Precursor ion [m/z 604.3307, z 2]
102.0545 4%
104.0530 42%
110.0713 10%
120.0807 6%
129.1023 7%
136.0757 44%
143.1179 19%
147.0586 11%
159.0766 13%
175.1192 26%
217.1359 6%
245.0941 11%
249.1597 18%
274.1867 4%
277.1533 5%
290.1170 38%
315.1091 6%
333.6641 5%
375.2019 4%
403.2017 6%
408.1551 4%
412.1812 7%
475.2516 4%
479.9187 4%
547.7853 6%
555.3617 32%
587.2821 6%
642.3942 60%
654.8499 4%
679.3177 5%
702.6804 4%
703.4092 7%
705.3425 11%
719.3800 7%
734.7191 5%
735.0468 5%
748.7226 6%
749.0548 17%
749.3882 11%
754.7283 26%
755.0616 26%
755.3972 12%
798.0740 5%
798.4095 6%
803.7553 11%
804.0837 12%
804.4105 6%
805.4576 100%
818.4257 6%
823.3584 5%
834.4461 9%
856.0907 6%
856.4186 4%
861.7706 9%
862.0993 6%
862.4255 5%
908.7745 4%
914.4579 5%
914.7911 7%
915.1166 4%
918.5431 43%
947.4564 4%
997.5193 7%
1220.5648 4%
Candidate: TGMLYSPAIVR
Confidence in the match: 0.99
Modified residues: none | Formula: C54H90N14O15S | Theoretical neutral mass: 1206.6431 Da | Precursor error: +3.1 ppm | Bond coverage: 7 of 10 | Species: Akkermansia muciniphila | Measured neutral mass: 1206.647 Da
Fragment ions: 175.1192 (y1), 274.1867 (y2), 555.3617 (y5), 642.3942 (y6), 805.4576 (y7), 918.5431 (y8), 159.0766 (b2), 290.1170 (b3), 403.2017 (b4), 249.1597 (internal-LY-CO), 277.1533 (internal-LY), 104.0530 (imm(M)), 136.0757 (imm(Y))

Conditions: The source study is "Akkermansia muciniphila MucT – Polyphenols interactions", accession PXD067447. Sample origin: Akkermansia muciniphila ATCC BAA-835. The enzyme used for digestion was trypsin. Mass spectrometer Orbitrap Exploris 480, fragmentation HCD.